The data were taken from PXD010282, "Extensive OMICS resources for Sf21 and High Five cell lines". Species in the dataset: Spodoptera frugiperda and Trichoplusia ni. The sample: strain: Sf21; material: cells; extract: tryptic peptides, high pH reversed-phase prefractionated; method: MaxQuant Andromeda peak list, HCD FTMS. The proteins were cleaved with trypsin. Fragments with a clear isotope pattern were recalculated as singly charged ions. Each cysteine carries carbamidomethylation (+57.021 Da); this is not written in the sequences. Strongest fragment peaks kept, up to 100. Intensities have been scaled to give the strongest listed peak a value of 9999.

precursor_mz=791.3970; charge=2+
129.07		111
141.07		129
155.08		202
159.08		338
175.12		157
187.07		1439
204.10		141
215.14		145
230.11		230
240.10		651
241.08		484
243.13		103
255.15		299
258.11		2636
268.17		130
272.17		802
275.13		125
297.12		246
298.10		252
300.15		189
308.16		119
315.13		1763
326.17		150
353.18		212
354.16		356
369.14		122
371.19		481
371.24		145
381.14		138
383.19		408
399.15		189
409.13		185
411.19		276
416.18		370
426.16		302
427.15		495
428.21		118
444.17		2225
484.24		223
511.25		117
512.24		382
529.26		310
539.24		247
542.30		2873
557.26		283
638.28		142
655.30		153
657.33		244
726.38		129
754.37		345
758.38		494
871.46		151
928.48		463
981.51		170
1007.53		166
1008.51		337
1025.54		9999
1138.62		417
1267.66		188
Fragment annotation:
175.12	y1
272.17	y2
371.24	y3
542.30	y5
657.33	y6
758.38	y7
871.46	y8
928.48	y9
1025.54	y10
1138.62	y11
1267.66	y12
187.07	b2
315.13	b3
444.17	b4
557.26	b5
255.15	y2-NH3
1007.53	y10-H2O
1008.51	y10-NH3
754.37	y14-NH3^2
297.12	b3-H2O
298.10	b3-NH3
426.16	b4-H2O
427.15	b4-NH3
539.24	b5-H2O
159.08	a2
416.18	a4
529.26	a5
155.08	int PG
215.14	int LT
230.11	int EQ-CO
240.10	int EQ-H2O
243.13	int EI
258.11	int EQ
268.17	int IPG
353.18	int QEI-H2O
371.19	int QEI
484.24	int PGLTD
Sequence: GEQEIPGLTDGNVPR (firm)
Mods: none
Chemical formula: C66H108N20O25
Precursor mass error: -0.0 ppm
Matched intensity: 88%
Cleavages seen: 12 of 14
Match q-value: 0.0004